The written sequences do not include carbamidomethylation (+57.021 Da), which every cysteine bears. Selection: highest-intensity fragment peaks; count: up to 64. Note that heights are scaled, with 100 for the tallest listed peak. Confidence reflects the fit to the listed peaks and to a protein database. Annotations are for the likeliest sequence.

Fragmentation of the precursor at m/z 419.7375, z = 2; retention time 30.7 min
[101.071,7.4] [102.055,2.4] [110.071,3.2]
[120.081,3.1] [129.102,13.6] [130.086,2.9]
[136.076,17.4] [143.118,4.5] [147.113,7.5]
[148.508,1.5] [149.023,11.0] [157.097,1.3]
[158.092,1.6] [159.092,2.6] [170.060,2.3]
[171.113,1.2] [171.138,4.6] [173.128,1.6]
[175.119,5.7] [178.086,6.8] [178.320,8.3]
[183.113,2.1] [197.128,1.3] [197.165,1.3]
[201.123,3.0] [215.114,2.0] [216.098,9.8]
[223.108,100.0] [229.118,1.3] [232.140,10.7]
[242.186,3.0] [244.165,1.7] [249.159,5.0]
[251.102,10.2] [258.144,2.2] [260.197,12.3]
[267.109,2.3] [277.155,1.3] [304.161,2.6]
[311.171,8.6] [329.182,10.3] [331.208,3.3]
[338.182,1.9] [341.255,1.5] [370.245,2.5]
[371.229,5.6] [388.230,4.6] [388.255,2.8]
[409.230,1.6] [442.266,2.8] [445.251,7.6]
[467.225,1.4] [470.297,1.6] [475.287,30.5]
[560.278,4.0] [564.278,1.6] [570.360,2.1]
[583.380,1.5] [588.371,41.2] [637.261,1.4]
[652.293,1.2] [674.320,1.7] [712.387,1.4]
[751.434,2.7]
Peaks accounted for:
147.113	y1 +K
260.197	y2 +L
388.255	y3 +Q
475.287	y4 +S
588.371	y5 +I
751.434	y6 +Y
251.102	b2 +SY
129.102	y1-H2O
130.086	y1-NH3
242.186	y2-H2O
370.245	y3-H2O
371.229	y3-NH3
570.360	y5-H2O
223.108	a2
173.128	int. IS-CO
183.113	int. IS-H2O
201.123	int. IS
216.098	int. SQ
249.159	int. YI-CO
277.155	int. YI
311.171	int. ISQ-H2O
329.182	int. ISQ
442.266	int. ISQL
101.071	imm. Q
136.076	imm. Y
Sequence: SYISQLK
Posterior probability: 99%
Lower-ranked matches: none
Elemental formula: C38H63N9O12
Calculated mass: 837.4596 Da
Precursor mass error: +1.0 ppm
Bond coverage: 6 of 6

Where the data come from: Conditions of this sample: organism: Homo sapiens; method: Orbitrap Fusion Lumos, trypsin digest, EThcD. The enzyme used for digestion was trypsin. Acquired with HCD fragmentation.